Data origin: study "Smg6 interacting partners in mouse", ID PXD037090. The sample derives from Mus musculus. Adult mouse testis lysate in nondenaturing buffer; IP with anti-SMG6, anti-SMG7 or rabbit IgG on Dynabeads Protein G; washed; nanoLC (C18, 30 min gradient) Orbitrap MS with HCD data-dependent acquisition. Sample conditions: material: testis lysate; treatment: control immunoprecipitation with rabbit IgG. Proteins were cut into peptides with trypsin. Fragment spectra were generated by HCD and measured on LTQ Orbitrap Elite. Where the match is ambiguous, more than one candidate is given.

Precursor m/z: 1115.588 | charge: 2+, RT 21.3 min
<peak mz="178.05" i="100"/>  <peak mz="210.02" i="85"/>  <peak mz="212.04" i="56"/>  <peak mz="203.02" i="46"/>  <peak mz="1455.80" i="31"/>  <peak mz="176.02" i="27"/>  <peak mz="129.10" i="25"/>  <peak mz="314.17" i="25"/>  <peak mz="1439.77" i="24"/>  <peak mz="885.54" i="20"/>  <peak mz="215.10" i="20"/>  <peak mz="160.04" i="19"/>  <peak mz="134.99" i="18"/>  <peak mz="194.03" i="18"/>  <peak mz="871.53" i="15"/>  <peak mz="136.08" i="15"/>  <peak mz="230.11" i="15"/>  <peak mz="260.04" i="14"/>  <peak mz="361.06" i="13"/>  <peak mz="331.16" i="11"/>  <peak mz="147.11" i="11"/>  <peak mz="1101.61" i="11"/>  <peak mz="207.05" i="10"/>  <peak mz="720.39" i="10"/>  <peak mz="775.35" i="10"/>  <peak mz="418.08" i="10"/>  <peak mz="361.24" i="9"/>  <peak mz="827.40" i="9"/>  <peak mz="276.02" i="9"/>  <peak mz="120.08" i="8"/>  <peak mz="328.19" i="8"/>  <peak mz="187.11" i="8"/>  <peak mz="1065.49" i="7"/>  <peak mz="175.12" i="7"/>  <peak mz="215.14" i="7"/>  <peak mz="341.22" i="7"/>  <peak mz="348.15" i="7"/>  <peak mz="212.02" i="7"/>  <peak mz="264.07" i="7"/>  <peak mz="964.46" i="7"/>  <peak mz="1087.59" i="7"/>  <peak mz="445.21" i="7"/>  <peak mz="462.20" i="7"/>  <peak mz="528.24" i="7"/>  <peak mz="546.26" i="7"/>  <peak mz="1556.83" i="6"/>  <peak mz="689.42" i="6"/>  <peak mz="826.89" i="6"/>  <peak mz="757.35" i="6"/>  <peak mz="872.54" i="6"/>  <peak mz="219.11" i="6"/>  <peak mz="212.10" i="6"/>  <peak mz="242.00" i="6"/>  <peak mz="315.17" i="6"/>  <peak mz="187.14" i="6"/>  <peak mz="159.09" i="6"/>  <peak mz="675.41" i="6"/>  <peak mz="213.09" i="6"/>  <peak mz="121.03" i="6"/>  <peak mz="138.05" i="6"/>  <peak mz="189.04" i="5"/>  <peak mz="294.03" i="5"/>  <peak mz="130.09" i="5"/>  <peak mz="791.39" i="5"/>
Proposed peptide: DVVMTQTPASVSE[Methyl]PVGGTVTIK - likely
Precursor neutral mass: 2229.161 Da
Peak labels:
ion	m/z
y1-H2O	129.10
y1-NH3	130.09
y1	147.11
a2	187.11
b2	215.10
b3	314.17
internal TQT	331.16
y3	361.24
b4	445.21
internal MTQT	462.20
b5-H2O	528.24
b5	546.26
y7	675.41
b7-H2O	757.35
b7	775.35
y9	871.53
y11	1101.61
y15	1455.80
y16	1556.83